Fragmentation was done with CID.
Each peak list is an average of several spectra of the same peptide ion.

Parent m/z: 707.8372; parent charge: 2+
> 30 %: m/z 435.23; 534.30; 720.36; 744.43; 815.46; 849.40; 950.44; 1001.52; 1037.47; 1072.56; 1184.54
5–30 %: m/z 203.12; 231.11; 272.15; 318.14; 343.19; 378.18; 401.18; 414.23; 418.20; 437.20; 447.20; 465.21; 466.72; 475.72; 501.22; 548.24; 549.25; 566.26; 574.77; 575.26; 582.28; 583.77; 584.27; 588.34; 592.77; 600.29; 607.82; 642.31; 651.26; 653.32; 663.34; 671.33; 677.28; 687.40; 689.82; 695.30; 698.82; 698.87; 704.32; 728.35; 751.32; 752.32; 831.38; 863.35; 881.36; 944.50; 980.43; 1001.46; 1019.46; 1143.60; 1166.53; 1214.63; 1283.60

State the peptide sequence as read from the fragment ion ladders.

From precursor m/z 707.8372 and charge 2+, the neutral mass comes to 1413.660 Da.

From a start of water plus a proton (19.018), the y ions read from the C-terminal end:
y? 435.23: +416.21 = a gap, left open
y? 534.30: +99.07 = V
y? 663.34: +129.04 = E
y? 720.36: +57.02 = G
y? 849.40: +129.04 = E
y? 950.44: +101.04 = T
y? 1037.47: +87.03 = S
y? 1184.54: +147.07 = F
y? 1283.60: +99.06 = V
How far from the last y ion to MH+? 131.07 = M

b ladder, starting at 1.007 for a proton, read from the N-terminus:
b2 231.11: +230.10 = a gap, perhaps E + T, or M + V
b3 378.18: +147.07 = F
b4 465.21: +87.03 = S
b5 566.26: +101.05 = T
b6 695.30: +129.04 = E
b7 752.32: +57.02 = G
b8 881.36: +129.04 = E
b9 980.43: +99.07 = V
Gap from the last b ion to MH+ - H2O: 416.23 = a gap, left open

These steps get as far as MVFSTEGEV[gap 416.21], leaving the gaps open.

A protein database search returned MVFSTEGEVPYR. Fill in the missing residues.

416.21 Da is PYR, whose residues add up to 416.217.
Whole peptide: calculated 1413.660 Da, measured 1413.660.

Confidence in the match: 0.99
Peak assignments: a2 203.12, b2 231.11, b3 378.18, y3-NH3 418.20, y3 435.23, b4-H2O 447.20, b4 465.21, y8-H2O++ 466.72, y8++ 475.72, y4 534.30, b5-H2O 548.24, b5-H2O iso1 549.25, b5 566.26, y10-H2O++ 583.77, y10++ 592.77, y11++ 642.31, y5 663.34, b6-H2O 677.28, b6 695.30, parent-H2O++ 698.82, y6 720.36, b7 752.32, y7-H2O 831.38, y7 849.40, b8-H2O 863.35, b8 881.36, y8 950.44, b9 980.43, y9-H2O 1019.46, y9 1037.47, y10-H2O 1166.53, y10 1184.54, y11 1283.60